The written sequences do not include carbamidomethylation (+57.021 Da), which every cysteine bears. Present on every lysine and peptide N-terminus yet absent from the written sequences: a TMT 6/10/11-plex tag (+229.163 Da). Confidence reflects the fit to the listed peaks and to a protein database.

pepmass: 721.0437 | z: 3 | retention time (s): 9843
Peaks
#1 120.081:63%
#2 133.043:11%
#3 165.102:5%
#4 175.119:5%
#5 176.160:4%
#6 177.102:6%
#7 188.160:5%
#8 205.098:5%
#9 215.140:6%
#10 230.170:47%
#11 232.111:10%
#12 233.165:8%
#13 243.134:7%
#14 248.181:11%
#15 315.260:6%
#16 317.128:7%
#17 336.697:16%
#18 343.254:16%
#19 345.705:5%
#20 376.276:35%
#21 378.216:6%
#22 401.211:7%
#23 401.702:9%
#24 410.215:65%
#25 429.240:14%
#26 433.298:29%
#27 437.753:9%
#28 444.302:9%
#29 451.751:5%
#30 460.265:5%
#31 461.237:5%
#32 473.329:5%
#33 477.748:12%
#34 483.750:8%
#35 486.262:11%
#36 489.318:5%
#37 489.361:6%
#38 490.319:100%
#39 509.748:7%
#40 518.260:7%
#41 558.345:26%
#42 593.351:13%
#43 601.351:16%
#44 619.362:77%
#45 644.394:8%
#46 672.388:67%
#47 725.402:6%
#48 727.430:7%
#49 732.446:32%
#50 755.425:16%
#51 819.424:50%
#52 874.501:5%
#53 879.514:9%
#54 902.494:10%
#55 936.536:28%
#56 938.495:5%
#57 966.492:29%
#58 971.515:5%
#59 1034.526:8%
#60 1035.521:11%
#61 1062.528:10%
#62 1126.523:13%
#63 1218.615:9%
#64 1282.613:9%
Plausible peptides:
  ITNNM(ox)FCVGFLEGGK: 0.99
PTMs: oxidation on M5; Error: -1.0 ppm; Intensity explained: 71%; Bonds covered: 14 of 14; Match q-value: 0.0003; Order not shown by the fragments: none
What each peak is: Imm-F 120.081; Imm-C(cam) 133.043; int GF-CO 177.102; int GF 205.098; int LE-CO 215.140; intact tag 230.170; int LE 243.134; a1 315.260; int CVG 317.128; b1 343.254; y1 376.276; y2 433.298; b2 444.302; y3 490.319; b3 558.345; y4-H2O 601.351; y4 619.362; a4 644.394; b4 672.388; y5 732.446; b5-CH4SO 755.425; b5 819.424; y6 879.514; b6-CH4SO 902.494; y7 936.536; a6 938.495; b6 966.492; b7-CH4SO 1062.528; b7 1126.523; b9-CH4SO 1218.615; b9 1282.613

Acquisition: The origin of the sample is Homo sapiens. Experimental condition: material: lung tissue; clinical group: never-smoker lung adenocarcinoma without EGFR or ALK alteration; extract: tryptic peptides, high-pH reversed-phase fraction, global proteome; fraction: 14. Proteins were subjected to digestion with trypsin. Peptides were fragmented with HCD and the spectra were recorded on Q Exactive.